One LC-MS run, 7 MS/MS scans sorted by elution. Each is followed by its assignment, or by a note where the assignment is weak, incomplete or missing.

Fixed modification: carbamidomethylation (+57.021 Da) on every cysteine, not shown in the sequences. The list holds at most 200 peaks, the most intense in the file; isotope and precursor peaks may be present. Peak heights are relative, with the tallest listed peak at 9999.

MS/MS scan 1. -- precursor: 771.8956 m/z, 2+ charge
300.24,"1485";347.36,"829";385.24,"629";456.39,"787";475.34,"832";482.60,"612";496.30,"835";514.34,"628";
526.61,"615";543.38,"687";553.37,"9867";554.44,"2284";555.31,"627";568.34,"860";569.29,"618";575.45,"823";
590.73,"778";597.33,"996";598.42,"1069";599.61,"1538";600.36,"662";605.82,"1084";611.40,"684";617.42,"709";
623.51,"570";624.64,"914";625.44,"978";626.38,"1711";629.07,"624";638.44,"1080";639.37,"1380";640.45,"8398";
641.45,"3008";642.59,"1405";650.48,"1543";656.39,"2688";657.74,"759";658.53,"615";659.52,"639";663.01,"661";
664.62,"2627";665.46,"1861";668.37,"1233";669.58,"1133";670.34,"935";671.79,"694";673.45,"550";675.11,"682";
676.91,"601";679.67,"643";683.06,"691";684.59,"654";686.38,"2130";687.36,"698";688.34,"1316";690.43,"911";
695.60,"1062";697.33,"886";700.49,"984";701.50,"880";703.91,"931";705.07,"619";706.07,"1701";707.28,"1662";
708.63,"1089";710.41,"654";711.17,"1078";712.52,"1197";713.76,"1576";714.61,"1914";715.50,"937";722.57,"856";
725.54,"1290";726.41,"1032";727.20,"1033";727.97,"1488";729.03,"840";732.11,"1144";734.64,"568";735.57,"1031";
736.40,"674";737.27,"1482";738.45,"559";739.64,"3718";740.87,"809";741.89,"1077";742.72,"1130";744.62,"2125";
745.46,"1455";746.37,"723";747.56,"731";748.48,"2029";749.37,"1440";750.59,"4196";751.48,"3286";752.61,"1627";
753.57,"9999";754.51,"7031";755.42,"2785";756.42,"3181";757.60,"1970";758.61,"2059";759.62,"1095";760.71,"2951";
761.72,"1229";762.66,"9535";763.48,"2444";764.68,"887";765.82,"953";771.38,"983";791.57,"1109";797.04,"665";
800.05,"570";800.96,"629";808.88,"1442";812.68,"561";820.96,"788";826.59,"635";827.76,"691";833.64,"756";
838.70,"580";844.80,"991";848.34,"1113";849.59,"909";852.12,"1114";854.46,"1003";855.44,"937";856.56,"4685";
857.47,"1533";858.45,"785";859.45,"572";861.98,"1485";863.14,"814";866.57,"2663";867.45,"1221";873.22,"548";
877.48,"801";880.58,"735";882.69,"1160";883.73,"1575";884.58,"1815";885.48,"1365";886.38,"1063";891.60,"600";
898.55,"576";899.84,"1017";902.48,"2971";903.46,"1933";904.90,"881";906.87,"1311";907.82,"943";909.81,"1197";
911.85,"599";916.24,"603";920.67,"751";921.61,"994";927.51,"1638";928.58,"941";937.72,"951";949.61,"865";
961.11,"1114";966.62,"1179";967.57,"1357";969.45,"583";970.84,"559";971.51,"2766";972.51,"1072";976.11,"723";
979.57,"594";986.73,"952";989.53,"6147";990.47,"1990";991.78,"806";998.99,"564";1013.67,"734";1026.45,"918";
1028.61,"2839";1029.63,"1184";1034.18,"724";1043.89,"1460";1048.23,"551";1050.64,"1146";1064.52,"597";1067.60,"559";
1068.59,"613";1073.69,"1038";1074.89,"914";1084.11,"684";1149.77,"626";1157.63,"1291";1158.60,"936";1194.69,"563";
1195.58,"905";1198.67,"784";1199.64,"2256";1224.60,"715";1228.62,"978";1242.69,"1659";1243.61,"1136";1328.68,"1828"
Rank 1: EALAENQESNLVPK isolated at M+1 (favoured, 80%)
Peak assignments: 553.37 = y5-NH3, 762.66 = prec-H2O^2, 640.45 = y6-NH3, 756.42 = b7, 641.45 = y6-NH3 iso1, 1028.61 = y9, 554.44 = y5-NH3 iso1, 1199.64 = b11, 757.60 = b7 iso1, 1157.63 = y10, 1029.63 = y9 iso1, 1228.62 = y11, 1158.60 = y10 iso1, 496.30 = b5-H2O, 456.39 = y4, 611.40 = b6-NH3, 600.36 = a6, 385.24 = b4, 514.34 = b5, 1068.59 = b10-H2O

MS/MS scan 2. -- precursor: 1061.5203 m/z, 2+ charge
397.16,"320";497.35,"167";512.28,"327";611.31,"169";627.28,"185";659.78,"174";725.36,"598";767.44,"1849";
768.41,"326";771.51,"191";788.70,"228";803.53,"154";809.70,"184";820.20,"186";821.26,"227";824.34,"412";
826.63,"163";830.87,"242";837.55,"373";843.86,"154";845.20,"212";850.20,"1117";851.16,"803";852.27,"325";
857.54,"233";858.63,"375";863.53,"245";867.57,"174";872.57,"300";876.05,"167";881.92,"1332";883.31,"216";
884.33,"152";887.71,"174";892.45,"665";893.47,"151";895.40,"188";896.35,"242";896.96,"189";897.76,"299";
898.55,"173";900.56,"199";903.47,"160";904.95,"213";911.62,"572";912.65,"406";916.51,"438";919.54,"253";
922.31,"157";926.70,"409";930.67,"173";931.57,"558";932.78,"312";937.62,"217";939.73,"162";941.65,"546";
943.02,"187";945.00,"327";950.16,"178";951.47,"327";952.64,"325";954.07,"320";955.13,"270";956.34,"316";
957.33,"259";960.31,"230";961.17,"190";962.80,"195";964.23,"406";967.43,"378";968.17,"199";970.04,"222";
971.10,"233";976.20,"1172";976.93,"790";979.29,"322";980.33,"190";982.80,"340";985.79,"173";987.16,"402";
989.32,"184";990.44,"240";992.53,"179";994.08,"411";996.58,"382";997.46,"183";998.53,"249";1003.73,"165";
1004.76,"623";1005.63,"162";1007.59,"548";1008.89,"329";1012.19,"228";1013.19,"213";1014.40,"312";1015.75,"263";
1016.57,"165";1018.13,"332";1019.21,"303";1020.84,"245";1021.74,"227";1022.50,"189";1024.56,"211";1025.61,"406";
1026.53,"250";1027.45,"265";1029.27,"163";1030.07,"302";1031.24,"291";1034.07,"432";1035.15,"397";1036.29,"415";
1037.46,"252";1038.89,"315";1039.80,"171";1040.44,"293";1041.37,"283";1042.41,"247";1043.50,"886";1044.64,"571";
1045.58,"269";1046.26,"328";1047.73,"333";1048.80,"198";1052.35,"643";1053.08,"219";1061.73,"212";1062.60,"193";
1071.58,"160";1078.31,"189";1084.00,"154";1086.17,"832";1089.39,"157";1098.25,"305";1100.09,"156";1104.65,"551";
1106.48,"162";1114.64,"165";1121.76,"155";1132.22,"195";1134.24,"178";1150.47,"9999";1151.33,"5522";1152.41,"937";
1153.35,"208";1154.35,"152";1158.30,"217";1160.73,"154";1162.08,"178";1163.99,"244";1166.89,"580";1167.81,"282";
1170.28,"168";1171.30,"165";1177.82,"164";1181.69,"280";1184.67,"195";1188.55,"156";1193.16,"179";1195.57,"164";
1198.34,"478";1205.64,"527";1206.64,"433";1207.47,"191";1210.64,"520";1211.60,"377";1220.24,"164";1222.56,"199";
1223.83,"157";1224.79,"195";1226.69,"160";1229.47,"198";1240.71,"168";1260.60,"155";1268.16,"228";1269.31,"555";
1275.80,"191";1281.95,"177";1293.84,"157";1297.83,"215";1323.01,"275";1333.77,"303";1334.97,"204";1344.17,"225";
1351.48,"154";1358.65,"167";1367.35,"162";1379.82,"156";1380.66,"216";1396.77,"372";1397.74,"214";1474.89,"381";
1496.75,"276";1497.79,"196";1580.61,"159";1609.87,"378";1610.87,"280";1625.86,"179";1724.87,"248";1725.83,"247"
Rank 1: LGPNDQYKFFSVNVDYSK isolated at M+1 (probable, 90%)
Modifications: none
Formula: C98H141N23O30
Cleavages seen: 9 of 17
Taxon: Equus caballus
Peak assignments: 976.20 = y16^2, 725.36 = y6, 911.62 = y8, 1205.64 = y10, 1210.64 = b10, 916.51 = b8, 1206.64 = y10 iso1, 824.34 = y7, 912.65 = y8 iso1, 1609.87 = b14, 1211.60 = b10 iso1, 1396.77 = b12, 512.28 = y4, 397.16 = y3, 1333.77 = y11, 1610.87 = b14 iso1, 1496.75 = y12, 1724.87 = b15, 1725.83 = b15 iso1, 1397.74 = b12 iso1, 1334.97 = y11 iso1, 1497.79 = y12 iso1

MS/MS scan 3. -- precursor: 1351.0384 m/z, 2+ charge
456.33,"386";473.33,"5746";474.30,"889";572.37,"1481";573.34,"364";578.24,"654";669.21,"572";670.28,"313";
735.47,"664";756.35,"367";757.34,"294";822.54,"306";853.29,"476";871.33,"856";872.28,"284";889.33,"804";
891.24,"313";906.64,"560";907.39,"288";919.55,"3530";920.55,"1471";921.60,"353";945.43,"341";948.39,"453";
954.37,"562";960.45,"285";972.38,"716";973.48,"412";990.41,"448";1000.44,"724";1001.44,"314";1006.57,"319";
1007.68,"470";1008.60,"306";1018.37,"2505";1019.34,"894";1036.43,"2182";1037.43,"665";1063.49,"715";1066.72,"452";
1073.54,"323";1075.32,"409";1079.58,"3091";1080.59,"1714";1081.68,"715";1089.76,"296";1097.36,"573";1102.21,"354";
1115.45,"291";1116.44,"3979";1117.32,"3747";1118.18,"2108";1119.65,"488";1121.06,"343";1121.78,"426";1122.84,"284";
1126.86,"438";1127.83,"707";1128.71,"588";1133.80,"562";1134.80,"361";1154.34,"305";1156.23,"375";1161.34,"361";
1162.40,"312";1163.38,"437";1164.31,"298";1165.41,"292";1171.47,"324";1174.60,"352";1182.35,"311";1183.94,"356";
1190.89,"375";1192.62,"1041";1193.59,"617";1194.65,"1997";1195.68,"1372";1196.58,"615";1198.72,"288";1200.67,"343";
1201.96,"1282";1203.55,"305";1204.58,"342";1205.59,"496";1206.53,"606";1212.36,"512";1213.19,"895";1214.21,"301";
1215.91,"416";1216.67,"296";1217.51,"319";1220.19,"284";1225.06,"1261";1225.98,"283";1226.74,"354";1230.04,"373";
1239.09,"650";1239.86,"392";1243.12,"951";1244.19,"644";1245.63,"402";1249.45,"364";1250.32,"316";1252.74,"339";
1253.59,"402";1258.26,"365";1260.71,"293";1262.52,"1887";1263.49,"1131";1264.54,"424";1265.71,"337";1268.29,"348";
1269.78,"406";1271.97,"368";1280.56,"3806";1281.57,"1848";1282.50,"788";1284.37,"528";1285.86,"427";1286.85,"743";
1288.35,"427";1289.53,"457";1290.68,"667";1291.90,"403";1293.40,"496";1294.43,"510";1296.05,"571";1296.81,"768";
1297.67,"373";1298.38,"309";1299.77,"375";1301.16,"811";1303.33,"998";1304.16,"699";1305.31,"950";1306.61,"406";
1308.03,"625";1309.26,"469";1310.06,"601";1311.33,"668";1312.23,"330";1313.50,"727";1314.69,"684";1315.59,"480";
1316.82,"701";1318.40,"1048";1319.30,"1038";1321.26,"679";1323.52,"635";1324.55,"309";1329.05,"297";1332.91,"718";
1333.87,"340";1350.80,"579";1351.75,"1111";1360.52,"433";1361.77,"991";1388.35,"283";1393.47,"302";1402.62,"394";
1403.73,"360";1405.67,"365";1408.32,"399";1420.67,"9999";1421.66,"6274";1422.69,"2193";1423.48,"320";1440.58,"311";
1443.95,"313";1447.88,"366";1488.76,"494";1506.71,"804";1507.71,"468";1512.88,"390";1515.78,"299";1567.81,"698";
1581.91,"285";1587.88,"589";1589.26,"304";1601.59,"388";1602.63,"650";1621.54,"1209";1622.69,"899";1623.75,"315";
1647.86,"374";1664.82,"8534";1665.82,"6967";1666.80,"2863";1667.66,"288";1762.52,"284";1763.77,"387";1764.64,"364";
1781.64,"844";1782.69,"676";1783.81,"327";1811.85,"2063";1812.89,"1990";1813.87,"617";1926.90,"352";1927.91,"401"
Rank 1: EM(+15.99)SCYSDFPFPEDCPSYVPNSR isolated at M+1 (secure, 99%)
Modifications: oxidation on M2
Formula: C116H162N28O41S3
Cleavages seen: 12 of 21
Taxon: Equus caballus
Peak assignments: 1420.67 = y12, 1664.82 = y14, 1665.82 = y14 iso1, 1421.66 = y12 iso1, 473.33 = y4, 1280.56 = b10, 919.55 = y8, 1079.58 = y9, 1018.37 = b8-H2O, 1036.43 = b8, 1811.85 = y15, 1194.65 = y10, 1812.89 = y15 iso1, 1262.52 = b10-H2O, 1281.57 = b10 iso1, 1080.59 = y9 iso1, 572.37 = y5, 920.55 = y8 iso1, 1195.68 = y10 iso1, 1621.54 = b13, 1263.49 = b10-H2O iso1, 1622.69 = b13 iso1, 1019.34 = b8-H2O iso1, 474.30 = y4 iso1, 871.33 = b7-H2O, 1781.64 = b14, 1506.71 = b12, 889.33 = b7, 1567.81 = y13, 1782.69 = b14 iso1, 1037.43 = b8 iso1, 735.47 = y6, 1507.71 = b12 iso1, 1306.61 = y11-NH3, 1927.91 = y16 iso1, 1763.77 = b14-H2O, 456.33 = y4-NH3, 756.35 = b6-H2O, 573.34 = y5 iso1, 1764.64 = b14-H2O iso1, 1926.90 = y16, 822.54 = y7, 1115.45 = b9-H2O, 872.28 = b7-H2O iso1

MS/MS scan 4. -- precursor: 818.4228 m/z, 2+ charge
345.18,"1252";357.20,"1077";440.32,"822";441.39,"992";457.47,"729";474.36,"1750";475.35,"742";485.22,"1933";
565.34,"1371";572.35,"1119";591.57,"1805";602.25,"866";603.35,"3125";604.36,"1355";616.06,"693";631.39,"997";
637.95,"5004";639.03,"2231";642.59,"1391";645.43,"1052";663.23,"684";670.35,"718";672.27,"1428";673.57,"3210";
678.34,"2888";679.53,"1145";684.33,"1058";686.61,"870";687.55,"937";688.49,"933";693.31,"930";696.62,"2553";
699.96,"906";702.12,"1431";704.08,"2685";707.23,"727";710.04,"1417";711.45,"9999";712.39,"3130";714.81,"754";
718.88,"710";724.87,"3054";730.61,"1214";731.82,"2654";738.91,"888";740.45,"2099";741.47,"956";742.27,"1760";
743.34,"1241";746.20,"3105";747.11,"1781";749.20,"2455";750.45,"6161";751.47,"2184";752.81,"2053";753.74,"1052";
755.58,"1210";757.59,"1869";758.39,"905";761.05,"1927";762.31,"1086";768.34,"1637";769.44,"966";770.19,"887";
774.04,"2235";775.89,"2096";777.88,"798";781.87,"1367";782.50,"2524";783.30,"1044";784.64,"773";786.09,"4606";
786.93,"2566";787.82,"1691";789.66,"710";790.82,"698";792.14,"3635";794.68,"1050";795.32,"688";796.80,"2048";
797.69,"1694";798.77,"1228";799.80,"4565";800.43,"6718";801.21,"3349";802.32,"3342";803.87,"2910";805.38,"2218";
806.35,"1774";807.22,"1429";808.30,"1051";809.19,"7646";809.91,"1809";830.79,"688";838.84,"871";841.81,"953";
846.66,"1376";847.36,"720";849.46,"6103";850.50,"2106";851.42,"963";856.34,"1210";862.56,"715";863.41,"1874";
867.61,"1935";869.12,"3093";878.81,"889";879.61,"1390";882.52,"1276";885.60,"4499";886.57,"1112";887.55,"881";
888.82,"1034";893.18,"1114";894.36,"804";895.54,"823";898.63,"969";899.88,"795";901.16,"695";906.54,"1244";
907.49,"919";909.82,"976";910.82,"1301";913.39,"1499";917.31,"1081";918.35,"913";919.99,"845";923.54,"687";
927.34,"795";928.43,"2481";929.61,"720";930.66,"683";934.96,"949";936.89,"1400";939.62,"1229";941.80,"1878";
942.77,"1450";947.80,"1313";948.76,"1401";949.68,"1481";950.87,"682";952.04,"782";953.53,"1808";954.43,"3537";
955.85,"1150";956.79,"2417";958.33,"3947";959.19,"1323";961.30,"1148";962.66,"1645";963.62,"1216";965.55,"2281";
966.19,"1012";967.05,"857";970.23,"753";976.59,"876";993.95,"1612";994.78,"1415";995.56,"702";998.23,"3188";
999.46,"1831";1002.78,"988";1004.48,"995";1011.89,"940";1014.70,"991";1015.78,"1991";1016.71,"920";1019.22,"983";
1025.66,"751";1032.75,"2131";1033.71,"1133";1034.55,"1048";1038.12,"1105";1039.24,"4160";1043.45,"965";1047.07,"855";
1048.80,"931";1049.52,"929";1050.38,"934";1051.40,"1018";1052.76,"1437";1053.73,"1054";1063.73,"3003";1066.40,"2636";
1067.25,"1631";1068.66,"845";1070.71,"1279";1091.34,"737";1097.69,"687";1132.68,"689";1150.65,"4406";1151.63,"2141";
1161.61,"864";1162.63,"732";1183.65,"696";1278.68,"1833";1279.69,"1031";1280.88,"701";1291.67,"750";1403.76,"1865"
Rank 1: GGELQSTLVFEEIGR isolated at M+1 (secure, 99%)
Modifications: none
Formula: C71H115N19O25
Cleavages seen: 11 of 14
Peak assignments: 809.19 = prec-H2O^2, 750.45 = y6, 849.46 = y7, 885.60 = b9, 1150.65 = y10, 673.57 = b7, 603.35 = y5, 1063.73 = y9, 751.47 = y6 iso1, 1151.63 = y10 iso1, 850.50 = y7 iso1, 485.22 = b5, 1403.76 = b13, 1278.68 = y11, 474.36 = y4, 962.66 = y8, 604.36 = y5 iso1, 345.18 = y3, 963.62 = y8 iso1, 572.35 = b6, 886.57 = b9 iso1, 357.20 = b4, 1279.69 = y11 iso1, 1161.61 = b11, 475.35 = y4 iso1, 1162.63 = b11 iso1, 789.66 = y14^2, 1132.68 = y10-H2O

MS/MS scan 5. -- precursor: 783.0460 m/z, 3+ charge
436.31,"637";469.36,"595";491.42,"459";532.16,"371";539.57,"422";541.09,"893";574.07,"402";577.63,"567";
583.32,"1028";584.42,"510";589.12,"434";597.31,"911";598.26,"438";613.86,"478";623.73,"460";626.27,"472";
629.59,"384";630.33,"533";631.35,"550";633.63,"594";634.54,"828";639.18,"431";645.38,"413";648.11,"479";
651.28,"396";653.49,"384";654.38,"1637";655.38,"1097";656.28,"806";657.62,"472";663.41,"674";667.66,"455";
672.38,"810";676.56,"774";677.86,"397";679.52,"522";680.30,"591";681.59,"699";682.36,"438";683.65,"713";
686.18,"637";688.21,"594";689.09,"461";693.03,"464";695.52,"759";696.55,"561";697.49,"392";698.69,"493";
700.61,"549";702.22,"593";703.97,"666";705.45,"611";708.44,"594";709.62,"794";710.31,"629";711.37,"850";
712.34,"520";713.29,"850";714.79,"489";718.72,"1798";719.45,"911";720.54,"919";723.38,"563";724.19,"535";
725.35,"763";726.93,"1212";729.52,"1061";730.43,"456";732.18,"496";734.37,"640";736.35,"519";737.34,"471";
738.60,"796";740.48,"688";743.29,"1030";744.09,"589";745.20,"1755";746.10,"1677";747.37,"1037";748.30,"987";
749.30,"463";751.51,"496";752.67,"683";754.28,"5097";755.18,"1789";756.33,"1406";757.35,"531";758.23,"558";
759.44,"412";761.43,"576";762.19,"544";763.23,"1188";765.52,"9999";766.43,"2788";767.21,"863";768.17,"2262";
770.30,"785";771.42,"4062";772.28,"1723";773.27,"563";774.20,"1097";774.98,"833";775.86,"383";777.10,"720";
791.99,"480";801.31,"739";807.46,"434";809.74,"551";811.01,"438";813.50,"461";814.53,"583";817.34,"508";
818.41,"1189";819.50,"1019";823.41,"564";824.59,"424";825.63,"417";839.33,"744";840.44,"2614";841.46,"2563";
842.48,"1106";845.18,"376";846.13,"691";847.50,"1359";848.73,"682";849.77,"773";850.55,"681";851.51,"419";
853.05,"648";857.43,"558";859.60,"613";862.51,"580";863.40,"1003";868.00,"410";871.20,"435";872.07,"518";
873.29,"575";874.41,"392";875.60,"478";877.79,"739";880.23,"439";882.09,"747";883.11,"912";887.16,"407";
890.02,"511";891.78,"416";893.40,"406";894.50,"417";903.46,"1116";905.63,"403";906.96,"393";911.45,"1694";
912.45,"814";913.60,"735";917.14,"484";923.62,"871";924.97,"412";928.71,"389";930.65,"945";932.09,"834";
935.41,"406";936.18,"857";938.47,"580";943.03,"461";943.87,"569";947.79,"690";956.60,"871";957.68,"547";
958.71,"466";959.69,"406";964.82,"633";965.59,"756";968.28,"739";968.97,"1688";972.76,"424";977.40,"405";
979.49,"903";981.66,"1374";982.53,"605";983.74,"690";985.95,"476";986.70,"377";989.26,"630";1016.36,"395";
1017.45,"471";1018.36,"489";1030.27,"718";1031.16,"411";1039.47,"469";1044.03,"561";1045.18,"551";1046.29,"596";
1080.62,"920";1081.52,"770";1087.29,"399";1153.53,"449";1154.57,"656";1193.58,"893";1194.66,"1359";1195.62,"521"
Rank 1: QQLDYGIYVINQAGEAM(+15.99)FNR isolated at M+1 (uncertain, 60%); else QQLDYGIYVIN(+0.98)QAGEAM(+15.99)FNR (outside chance, 30%); else QQLDYGIYVINQ(+0.98)AGEAM(+15.99)FNR (outside chance, 5%)
The extra dalton could be deamidation or an isotope peak.
Taxon: Equus caballus
Peak assignments (top candidate): 754.28 = b13^2, 840.44 = y7, 718.72 = b12^2, 911.45 = y8, 654.38 = y5, 818.41 = b7, 583.32 = y4, 1080.62 = b9, 597.31 = b10^2, 1193.58 = b10, 912.45 = y8 iso1, 1081.52 = b9 iso1, 436.31 = y3, 584.42 = y4 iso1, 1039.47 = y9, 1153.53 = y10

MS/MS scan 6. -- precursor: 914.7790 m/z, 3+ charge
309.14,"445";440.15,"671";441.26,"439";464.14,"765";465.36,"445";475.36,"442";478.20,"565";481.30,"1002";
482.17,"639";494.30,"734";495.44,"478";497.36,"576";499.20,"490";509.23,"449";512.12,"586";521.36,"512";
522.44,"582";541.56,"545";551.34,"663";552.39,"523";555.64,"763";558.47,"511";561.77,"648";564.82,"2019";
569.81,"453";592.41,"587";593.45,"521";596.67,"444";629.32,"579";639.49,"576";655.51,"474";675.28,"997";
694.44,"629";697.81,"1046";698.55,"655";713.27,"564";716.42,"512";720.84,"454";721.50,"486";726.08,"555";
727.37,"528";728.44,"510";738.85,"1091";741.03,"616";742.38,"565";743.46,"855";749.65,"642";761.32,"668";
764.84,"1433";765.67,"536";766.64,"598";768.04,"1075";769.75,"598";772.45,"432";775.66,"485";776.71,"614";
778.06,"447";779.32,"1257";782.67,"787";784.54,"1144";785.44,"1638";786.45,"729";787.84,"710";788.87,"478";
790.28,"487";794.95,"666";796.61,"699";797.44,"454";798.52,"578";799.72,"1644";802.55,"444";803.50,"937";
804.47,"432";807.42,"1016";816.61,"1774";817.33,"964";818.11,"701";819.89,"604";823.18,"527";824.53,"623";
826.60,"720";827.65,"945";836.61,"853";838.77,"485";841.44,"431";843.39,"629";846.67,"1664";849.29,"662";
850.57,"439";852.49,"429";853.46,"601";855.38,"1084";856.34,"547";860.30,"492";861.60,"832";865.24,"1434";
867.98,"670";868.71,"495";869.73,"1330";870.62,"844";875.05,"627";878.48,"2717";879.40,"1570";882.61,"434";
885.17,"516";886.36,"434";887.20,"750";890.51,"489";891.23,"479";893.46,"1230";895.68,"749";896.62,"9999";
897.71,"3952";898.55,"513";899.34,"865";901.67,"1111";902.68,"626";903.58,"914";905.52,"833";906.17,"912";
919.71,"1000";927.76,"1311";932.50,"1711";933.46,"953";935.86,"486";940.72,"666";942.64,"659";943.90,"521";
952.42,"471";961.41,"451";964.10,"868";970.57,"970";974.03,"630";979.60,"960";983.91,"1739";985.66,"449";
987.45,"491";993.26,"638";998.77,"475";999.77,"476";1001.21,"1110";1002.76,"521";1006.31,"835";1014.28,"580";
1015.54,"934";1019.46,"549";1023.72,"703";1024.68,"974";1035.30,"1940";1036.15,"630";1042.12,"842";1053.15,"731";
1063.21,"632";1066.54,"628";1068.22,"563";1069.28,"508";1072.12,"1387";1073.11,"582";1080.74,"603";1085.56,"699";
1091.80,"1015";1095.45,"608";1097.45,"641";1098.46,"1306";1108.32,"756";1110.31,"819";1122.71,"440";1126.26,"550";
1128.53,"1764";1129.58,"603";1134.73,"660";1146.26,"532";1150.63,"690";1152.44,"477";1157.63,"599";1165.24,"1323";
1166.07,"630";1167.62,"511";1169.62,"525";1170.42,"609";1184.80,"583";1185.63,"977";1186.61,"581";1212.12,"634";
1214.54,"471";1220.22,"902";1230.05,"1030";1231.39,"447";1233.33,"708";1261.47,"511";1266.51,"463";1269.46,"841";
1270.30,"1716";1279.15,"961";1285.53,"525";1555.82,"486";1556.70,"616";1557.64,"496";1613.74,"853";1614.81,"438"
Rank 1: SPVEFLENAYDKYGPVFSFTM(+15.99)VGK isolated at M+1 (secure, 99%)
Modifications: oxidation on M21
Formula: C128H185N27O38S
Cleavages seen: 16 of 23
Taxon: Equus caballus
Peak assignments: 896.62 = b16-H2O^2, 564.82 = y10^2, 1035.30 = y18^2, 1128.53 = y10, 932.50 = y8, 785.44 = y7, 1165.24 = y20^2, 779.32 = b13^2, 738.85 = y13^2, 697.81 = b12^2, 1230.05 = y21^2, 807.42 = b14^2, 1091.80 = y19^2, 675.28 = y12^2, 1185.63 = y11, 1279.15 = y22^2, 933.46 = y8 iso1, 1220.22 = b21^2, 1613.74 = b14, 905.52 = b16^2, 786.45 = y7 iso1, 1150.63 = b10, 551.34 = y5, 1556.70 = b13, 1129.58 = y10 iso1, 1186.61 = y11 iso1, 1557.64 = b13 iso1, 987.45 = b9, 802.55 = b7, 1614.81 = b14 iso1

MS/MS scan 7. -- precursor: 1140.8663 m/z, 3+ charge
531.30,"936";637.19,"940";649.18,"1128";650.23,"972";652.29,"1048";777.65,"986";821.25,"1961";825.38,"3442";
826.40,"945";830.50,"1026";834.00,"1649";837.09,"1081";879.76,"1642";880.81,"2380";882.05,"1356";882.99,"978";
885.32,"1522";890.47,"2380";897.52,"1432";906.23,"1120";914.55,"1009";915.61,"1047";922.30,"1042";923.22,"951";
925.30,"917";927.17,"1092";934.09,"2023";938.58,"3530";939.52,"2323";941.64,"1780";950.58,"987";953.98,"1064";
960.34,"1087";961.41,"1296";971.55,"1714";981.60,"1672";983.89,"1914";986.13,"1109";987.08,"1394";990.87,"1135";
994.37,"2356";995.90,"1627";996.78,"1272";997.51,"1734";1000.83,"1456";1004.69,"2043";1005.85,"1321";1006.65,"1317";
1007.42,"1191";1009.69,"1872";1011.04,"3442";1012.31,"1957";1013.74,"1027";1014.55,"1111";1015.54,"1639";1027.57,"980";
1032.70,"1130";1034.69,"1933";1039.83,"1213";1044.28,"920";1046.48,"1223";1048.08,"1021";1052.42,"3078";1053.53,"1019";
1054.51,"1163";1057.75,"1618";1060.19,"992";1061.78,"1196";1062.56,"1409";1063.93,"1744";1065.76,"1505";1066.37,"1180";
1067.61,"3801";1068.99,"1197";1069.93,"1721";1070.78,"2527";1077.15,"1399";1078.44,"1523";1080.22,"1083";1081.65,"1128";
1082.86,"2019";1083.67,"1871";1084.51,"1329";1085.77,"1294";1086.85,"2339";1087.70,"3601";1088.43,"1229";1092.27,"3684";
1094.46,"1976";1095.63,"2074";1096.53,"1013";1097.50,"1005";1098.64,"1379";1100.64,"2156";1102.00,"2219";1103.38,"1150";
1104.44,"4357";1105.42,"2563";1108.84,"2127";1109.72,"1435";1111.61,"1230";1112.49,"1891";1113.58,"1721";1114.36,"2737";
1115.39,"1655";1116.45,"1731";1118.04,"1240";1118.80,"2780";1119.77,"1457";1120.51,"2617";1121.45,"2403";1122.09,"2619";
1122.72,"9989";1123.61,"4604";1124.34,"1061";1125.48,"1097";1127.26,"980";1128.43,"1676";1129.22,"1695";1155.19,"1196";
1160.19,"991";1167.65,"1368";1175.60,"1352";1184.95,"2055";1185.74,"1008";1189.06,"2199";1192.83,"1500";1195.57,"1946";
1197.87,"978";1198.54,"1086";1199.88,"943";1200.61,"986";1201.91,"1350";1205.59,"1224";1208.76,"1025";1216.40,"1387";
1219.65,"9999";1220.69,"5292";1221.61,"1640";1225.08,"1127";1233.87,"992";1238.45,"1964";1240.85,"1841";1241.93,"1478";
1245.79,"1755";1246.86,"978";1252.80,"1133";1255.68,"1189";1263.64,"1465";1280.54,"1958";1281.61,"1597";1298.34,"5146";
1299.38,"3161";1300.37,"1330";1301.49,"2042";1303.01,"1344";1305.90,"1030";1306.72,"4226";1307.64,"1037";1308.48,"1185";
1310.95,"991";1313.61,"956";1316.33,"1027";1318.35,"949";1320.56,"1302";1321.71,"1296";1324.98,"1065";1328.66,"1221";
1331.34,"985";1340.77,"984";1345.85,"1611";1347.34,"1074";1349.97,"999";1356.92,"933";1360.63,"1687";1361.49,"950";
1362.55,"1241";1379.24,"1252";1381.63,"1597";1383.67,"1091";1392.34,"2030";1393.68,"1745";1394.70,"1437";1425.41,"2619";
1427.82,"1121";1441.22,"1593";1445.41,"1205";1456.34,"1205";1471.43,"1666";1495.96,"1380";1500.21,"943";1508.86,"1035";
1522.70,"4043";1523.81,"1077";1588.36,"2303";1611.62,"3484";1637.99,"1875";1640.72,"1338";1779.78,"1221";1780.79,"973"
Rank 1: TQYM(+15.99)DGINLDIEQELSCSSPEYDALTALVK isolated at M+1 (favoured, 65%)
Peak assignments: 1219.65 = y11, 1122.72 = y10, 1220.69 = y11 iso1, 1298.34 = y23^2, 1123.61 = y10 iso1, 1306.72 = y12, 1092.27 = b19-H2O^2, 825.38 = b7, 1052.42 = b9, 1070.78 = y19^2, 890.47 = b15^2, 934.09 = b16^2, 1280.54 = b11, 1393.68 = y13, 1281.61 = b11 iso1, 1394.70 = y13 iso1, 1640.72 = y15, 1779.78 = b15, 1307.64 = y12 iso1, 830.50 = y8, 1053.53 = b9 iso1, 1127.26 = y20^2, 1780.79 = b15 iso1, 826.40 = b7 iso1, 531.30 = y5

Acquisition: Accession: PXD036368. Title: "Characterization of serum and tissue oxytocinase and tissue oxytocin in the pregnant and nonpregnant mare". Organism(s): Equus caballus. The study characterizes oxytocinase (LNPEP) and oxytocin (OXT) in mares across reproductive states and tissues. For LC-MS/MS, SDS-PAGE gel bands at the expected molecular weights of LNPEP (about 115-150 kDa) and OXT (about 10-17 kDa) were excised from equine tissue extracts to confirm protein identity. Digestion of the proteins employed trypsin. Measured on Orbitrap Fusion. Fragment m/z values are accurate only to about 0.5.